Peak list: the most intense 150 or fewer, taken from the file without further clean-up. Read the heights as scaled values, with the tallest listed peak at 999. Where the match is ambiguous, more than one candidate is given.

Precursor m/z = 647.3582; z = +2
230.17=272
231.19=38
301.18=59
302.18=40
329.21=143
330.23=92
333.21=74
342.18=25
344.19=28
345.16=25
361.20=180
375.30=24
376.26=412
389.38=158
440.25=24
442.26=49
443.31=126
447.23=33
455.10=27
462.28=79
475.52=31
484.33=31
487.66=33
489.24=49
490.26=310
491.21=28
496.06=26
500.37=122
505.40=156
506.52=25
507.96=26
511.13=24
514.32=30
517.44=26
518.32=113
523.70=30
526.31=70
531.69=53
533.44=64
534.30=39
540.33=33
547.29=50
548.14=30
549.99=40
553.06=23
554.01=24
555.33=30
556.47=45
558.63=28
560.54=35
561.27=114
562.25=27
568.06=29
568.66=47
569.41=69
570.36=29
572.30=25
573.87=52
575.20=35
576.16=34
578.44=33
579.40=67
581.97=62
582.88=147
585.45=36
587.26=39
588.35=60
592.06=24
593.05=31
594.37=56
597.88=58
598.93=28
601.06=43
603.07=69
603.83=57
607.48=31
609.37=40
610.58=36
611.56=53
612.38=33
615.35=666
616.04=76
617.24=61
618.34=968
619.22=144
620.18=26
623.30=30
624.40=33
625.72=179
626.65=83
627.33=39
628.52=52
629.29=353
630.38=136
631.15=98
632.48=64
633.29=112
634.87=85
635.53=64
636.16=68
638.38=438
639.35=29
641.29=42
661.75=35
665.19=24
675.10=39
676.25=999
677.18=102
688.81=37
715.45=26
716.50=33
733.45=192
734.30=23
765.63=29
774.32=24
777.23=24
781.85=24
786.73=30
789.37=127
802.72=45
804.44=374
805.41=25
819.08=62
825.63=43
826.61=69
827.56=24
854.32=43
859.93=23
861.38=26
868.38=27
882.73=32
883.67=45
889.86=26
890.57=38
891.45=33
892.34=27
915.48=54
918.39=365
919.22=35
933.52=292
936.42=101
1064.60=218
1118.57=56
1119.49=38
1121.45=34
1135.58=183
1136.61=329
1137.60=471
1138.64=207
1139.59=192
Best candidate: (tmt)-MEADLEK(tmt)
Estimated probability: 0.99
PTMs: a TMT 6/10/11-plex tag on the N-terminus and a TMT 6/10/11-plex tag on K7
Chemical formula: C50[13C]8H98N10[15N]2O18S
Calculated mass: 1292.7052 Da
Precursor error: -2.6 ppm
Share of listed intensity explained: 39%
Residues the ladder does not order: none
Interpreted peaks: a1+ = 333.21, b1+ = 361.20, y1+ = 376.26, a2+ = 462.28, b2+ = 490.26, b2+ isotope = 491.21, y2+ = 505.40, y2+ isotope = 506.52, b3+ = 561.27, b3+ isotope = 562.25, y3+ = 618.34, y3+ isotope = 619.22, p-H2O++ = 638.38, b4+ = 676.25, b4+ isotope = 677.18, y4-H2O+ = 715.45, y4+ = 733.45, y4+ isotope = 734.30, b5+ = 789.37, y5+ = 804.44, y5+ isotope = 805.41, y6-H2O+ = 915.48, b6+ = 918.39, b6+ isotope = 919.22, y6+ = 933.52

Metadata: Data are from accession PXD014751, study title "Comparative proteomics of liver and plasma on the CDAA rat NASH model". The sample was obtained from Rattus norvegicus. Cleaved with trypsin. Fragmentation was carried out by CID, with Orbitrap Fusion Lumos as the instrument. MS2 resolution: low (0.5 m/z tolerance).